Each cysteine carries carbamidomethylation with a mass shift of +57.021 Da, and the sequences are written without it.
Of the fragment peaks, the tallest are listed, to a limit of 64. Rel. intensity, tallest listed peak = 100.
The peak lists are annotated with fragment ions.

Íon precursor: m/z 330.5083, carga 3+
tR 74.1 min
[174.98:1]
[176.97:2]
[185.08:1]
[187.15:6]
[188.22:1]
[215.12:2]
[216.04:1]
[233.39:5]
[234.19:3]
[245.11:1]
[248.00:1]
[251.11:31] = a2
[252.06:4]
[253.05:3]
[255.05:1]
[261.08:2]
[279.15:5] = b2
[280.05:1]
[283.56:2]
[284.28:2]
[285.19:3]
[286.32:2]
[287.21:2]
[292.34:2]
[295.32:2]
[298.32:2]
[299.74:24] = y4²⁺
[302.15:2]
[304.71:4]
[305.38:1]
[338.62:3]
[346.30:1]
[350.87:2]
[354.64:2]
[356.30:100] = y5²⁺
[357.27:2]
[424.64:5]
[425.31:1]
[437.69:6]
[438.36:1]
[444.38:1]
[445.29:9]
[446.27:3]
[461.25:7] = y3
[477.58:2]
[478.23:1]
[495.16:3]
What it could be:
1) DYLHYIR(+10) | 0.99
Mods: a heavy SILAC label on R7 | Molecular formula: C40[13C]6H66N8[15N]4O12 | Precursor mass error: +2.5 ppm | Matched intensity: 62% | Protein: Small ribosomal subunit protein uS17 (RPS11, P62280) | Residues: 91-97 | Order taken from the database: D1-Y2, Y5-R7

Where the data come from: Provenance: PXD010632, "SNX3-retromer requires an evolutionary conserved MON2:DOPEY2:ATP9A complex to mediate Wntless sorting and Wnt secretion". Origin (species): Homo sapiens. Experimental condition: strain: RPE-1; material: cell lysate; extract: GFP nanotrap immunoprecipitation; silac channels: GFP (light), GFP-SNX3 (medium), GFP-SNX12 (heavy). The proteins were cleaved with trypsin. MS instrument: LTQ Orbitrap Velos | fragmentation: CID. Fragment tolerance: 0.5 m/z.